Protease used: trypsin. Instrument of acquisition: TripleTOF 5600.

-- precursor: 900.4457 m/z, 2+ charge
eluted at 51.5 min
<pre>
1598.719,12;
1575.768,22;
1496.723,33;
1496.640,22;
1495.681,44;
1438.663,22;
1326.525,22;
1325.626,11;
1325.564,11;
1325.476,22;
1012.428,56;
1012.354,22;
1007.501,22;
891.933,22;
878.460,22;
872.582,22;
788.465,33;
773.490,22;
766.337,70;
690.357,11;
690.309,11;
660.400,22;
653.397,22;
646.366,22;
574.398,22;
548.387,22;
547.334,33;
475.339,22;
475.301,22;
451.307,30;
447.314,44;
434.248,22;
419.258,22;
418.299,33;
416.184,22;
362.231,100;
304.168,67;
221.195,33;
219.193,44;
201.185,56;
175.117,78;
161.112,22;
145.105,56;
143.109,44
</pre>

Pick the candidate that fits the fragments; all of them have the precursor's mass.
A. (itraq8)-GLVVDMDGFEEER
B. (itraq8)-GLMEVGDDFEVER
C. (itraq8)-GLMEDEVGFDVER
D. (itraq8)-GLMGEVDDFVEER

Best fit: A
Matches (b and y ions) = 8 for A, 6 for B, 6 for C and 6 for D.

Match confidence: confident, 98%
Annotated peaks: y1 (175.117) | y2 (304.168) | b1 (362.231) | y3-NH3 (416.184) | b3 (574.398) | y6 (766.337) | precursor-NH3++ (891.933) | y11 (1325.564) | y12 (1438.663) | b11 (1496.723)